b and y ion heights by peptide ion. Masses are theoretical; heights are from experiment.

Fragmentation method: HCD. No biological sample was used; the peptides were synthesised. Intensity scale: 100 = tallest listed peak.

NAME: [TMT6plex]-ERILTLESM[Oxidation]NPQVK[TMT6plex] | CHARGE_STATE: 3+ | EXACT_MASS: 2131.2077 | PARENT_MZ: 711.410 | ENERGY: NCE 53
(258.161,41) = b2^2+,
(314.703,5) = b3^2+,
(359.213,32) = b1,
(371.245,11) = b4^2+,
(376.276,100) = y1,
(421.768,16) = b5^2+,
(475.344,49) = y2,
(478.311,10) = b6^2+,
(515.314,21) = b2,
(542.832,13) = b7^2+,
(603.403,12) = y3,
(628.398,3) = b3,
(700.456,9) = y4,
(741.482,3) = b4,
(842.530,6) = b5,
(955.614,4) = b6,
(1084.656,5) = b7
END

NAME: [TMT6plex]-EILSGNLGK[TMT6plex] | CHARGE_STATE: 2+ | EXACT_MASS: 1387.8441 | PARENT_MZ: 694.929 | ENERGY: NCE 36
(359.213,100) = b1,
(376.276,25) = y1,
(433.297,49) = y2,
(472.297,82) = b2,
(546.381,25) = y3,
(585.381,57) = b3,
(660.424,15) = y4,
(672.413,33) = b4,
(717.446,41) = y5,
(729.434,15) = b5,
(804.478,86) = y6,
(843.477,34) = b6,
(917.562,69) = y7,
(956.561,27) = b7,
(1013.583,16) = b8,
(1030.646,48) = y8
END

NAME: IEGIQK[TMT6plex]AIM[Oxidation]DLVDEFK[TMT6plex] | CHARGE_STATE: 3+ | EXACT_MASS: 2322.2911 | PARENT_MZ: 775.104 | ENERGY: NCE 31
(300.155,18) = b3,
(376.276,36) = y1,
(413.239,5) = b4,
(485.300,23) = b7^2+,
(523.344,32) = y2,
(541.842,5) = b8^2+,
(615.360,9) = b9^2+,
(652.387,36) = y3,
(672.873,36) = b10^2+,
(729.415,9) = b11^2+,
(767.414,100) = y4,
(866.482,64) = y5,
(892.007,14) = y11^2+,
(898.556,9) = b6,
(956.037,18) = y12^2+,
(969.593,18) = b7,
(979.566,14) = y6,
(1012.579,14) = y13^2+,
(1041.089,14) = y14^2+,
(1082.677,23) = b8,
(1094.593,23) = y7,
(1241.629,18) = y8
END

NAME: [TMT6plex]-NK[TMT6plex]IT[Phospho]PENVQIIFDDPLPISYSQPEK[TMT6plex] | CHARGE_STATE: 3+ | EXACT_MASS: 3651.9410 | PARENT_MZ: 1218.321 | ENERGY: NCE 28
(376.276,13) = y1,
(407.781,4) = b3^2+,
(505.318,3) = y2,
(602.371,77) = y3,
(611.336,7) = b6^2+,
(639.351,52) = y9^2+,
(668.357,11) = b7^2+,
(701.471,3) = b2,
(717.892,17) = b8^2+,
(730.430,13) = y4,
(744.419,31) = y11^2+,
(781.921,49) = b9^2+,
(801.932,7) = y12^2+,
(814.555,7) = b3,
(817.462,27) = y5,
(838.463,68) = b10^2+,
(895.005,75) = b11^2+,
(932.980,4) = y14^2+,
(968.539,27) = b12^2+,
(980.525,19) = y6,
(989.522,5) = y15^2+,
(1026.053,46) = b13^2+,
(1067.557,40) = y7,
(1083.566,99) = b14^2+,
(1132.092,16) = b15^2+,
(1188.634,67) = b16^2+,
(1277.694,100) = y9,
(1293.703,15) = b18^2+,
(1329.697,8) = y21^2+,
(1390.778,6) = y10,
(1434.776,4) = b8,
(1462.267,4) = b21^2+,
(1487.831,46) = y11,
(1526.296,6) = b22^2+,
(1602.858,14) = y12,
(1675.918,4) = b10,
(1717.885,10) = y13,
(1789.003,5) = b11,
(1864.953,9) = y14
END

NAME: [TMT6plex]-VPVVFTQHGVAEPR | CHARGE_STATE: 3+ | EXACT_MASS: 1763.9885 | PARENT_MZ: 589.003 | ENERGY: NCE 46
(175.119,34) = y1,
(272.172,96) = y2,
(329.239,100) = b1,
(383.204,4) = y7^2+,
(401.214,2) = y3,
(426.291,14) = b2,
(472.251,7) = y4,
(525.360,65) = b3,
(571.320,6) = y5,
(597.845,1) = b9^2+,
(624.428,43) = b4,
(628.341,33) = y6,
(765.400,12) = y7,
(771.497,9) = b5,
(872.544,3) = b6,
(893.459,2) = y8,
(994.506,3) = y9,
(1000.603,2) = b7,
(1141.575,1) = y10
END

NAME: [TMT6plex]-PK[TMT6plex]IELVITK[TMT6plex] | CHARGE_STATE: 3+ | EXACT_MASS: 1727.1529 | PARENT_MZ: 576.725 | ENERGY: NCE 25
(295.707,2) = y3^2+,
(342.744,8) = b2^2+,
(345.242,2) = y4^2+,
(376.276,22) = y1,
(399.286,17) = b3^2+,
(463.807,58) = b4^2+,
(477.323,49) = y2,
(520.349,64) = b5^2+,
(569.884,100) = b6^2+,
(590.407,46) = y3,
(626.426,66) = b7^2+,
(676.950,20) = b8^2+,
(689.476,26) = y4,
(802.560,22) = y5,
(926.608,3) = b4,
(931.603,7) = y6,
(1039.692,3) = b5,
(1044.687,2) = y7
END

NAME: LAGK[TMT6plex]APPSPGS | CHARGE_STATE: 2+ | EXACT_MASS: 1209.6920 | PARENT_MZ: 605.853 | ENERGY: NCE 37
(260.124,90) = y3,
(384.252,6) = b6^2+,
(432.779,7) = b7^2+,
(444.209,7) = y5,
(476.295,9) = b8^2+,
(541.262,68) = y6,
(549.311,5) = y10^2+,
(599.408,59) = b4,
(670.445,100) = b5,
(767.498,12) = b6,
(951.582,45) = b8,
(1026.578,6) = y9
END